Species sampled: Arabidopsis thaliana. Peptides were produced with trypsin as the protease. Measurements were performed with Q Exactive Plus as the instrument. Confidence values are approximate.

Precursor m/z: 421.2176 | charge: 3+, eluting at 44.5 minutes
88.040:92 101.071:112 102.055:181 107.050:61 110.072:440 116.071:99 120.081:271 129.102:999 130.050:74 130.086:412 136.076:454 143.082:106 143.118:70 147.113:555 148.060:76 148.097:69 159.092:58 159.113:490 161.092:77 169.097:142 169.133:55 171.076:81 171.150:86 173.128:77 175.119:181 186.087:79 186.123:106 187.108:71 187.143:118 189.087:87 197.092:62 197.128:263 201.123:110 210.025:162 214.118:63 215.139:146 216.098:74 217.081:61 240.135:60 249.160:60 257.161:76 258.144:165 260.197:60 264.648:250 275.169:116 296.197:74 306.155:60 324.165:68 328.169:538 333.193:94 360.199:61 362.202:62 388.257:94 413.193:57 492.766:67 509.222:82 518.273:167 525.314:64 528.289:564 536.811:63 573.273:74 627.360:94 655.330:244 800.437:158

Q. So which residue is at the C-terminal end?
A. K, that is, lysine.

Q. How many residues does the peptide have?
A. The peptide is 10 residues long.

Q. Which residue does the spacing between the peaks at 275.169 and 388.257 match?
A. Gap of 113.088 observed, consistent with residue mass 113.084 for leucine or isoleucine (L/I).

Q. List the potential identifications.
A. VNTM[Oxidation]FQHIQK - 99%

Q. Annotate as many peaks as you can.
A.
immonium Q: 101.071
immonium H: 110.072
immonium F: 120.081
y1-H2O: 129.102
y1-NH3: 130.086
y1: 147.113
a2: 186.123
b2-NH3: 197.092
b2: 214.118
y2-H2O: 257.161
y2-NH3: 258.144
y2: 275.169
y3: 388.257
internal-FQH: 413.193
y4: 525.314
y9-NH3 2+: 573.273
y6: 800.437

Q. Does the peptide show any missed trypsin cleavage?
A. Missed cleavages: none.

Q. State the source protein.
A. Pyruvate decarboxylase 1 (PDC1, O82647), residues 411 to 420 (shared; other genes: 1).

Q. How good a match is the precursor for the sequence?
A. The computed m/z is 421.2168; the error is therefore +2.0 ppm.